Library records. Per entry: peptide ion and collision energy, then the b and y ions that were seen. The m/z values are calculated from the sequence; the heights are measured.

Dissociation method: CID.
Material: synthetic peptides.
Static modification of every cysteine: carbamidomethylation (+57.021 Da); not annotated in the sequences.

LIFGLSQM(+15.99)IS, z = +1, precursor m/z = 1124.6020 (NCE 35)
  431.27=1 "b4"
  494.23=2 "y4"
  544.35=3 "b5"
  581.26=5 "y5"
  631.38=2 "b6"
  694.34=2 "y6"
  751.37=6 "y7"
  759.44=10 "b7"
  898.43=33 "y8"
  906.48=44 "b8"
  1019.56=100 "b9"

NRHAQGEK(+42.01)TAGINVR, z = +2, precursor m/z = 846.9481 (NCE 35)
  271.15=19 "b2"
  274.19=3 "y2"
  365.71=3 "y7^2"
  388.23=16 "y3"
  397.19=1 "b7^2"
  408.21=11 "b3"
  450.77=3 "y8^2"
  479.25=14 "b4"
  482.24=3 "b8^2"
  501.31=5 "y4"
  515.29=4 "y9^2"
  532.77=8 "b9^2"
  543.80=8 "y10^2"
  558.34=23 "y5"
  568.28=4 "b10^2"
  596.79=28 "b11^2"
  607.31=28 "b5"
  607.83=6 "y11^2"
  629.37=32 "y6"
  643.35=5 "y12^2"
  653.34=24 "b12^2"
  664.33=11 "b6"
  710.36=38 "b13^2"
  711.88=53 "y13^2"
  730.42=34 "y7"
  759.89=34 "b14^2"
  789.93=26 "y14^2"
  793.37=86 "b7"
  900.53=100 "y8"
  963.48=21 "b8"
  1029.57=19 "y9"
  1064.52=10 "b9"
  1086.59=70 "y10"
  1135.56=21 "b10"
  1192.58=17 "b11"
  1214.65=49 "y11"
  1285.69=70 "y12"
  1305.67=19 "b12"
  1419.71=16 "b13"
  1422.74=99 "y13"
  1518.78=42 "b14"

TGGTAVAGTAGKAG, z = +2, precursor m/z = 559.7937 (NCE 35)
  216.10=2 "b3"
  275.17=6 "y3"
  281.15=1 "y7^2"
  317.15=7 "b4"
  332.19=18 "y4"
  388.18=12 "b5"
  403.23=16 "y5"
  452.25=2 "y11^2"
  480.76=3 "y12^2"
  487.25=64 "b6"
  504.28=22 "y6"
  522.28=100 "b13^2"
  615.31=4 "b8"
  632.34=84 "y8"
  716.36=7 "b9"
  731.40=39 "y9"
  787.39=11 "b10"
  802.44=26 "y10"
  844.42=7 "b11"
  903.49=4 "y11"
  960.51=5 "y12"
  972.51=24 "b12"

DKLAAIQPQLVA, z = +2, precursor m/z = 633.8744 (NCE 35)
  189.12=1 "y2"
  244.13=1 "b2"
  302.21=5 "y3"
  428.25=6 "b4"
  483.27=2 "b9^2"
  499.29=8 "b5"
  527.32=34 "y5"
  539.82=15 "b10^2"
  576.36=7 "y11^2"
  589.35=76 "b11^2"
  612.37=100 "b6"
  655.38=66 "y6"
  740.43=35 "b7"
  768.46=5 "y7"
  837.48=5 "b8"
  839.50=7 "y8"
  910.54=3 "y9"
  965.54=9 "b9"
  1023.62=3 "y10"
  1078.63=11 "b10"

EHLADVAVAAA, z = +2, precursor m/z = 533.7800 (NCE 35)
  161.09=2 "y2"
  232.13=4 "y3"
  331.20=2 "y4"
  402.23=3 "y5"
  418.22=6 "b8^2"
  451.23=1 "b4"
  453.74=57 "b9^2"
  469.26=1 "y10^2"
  489.26=100 "b10^2"
  501.30=4 "y6"
  665.33=3 "b6"
  736.36=4 "b7"
  835.43=17 "b8"
  906.47=15 "b9"

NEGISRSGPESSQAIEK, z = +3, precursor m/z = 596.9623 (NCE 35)
  244.09=10 "b2"
  301.11=6 "b3"
  414.20=5 "b4"
  494.75=5 "y9^2"
  514.24=2 "b10^2"
  523.26=1 "y10^2"
  557.76=1 "b11^2"
  566.78=2 "y11^2"
  588.34=2 "y5"
  644.83=3 "y12^2"
  675.37=2 "y6"
  688.34=49 "y13^2"
  744.89=9 "y14^2"
  757.37=2 "b15^2"
  762.40=3 "y7"
  773.40=100 "y15^2"
  801.38=2 "b8"
  821.89=1 "b16^2"
  837.92=1 "y16^2"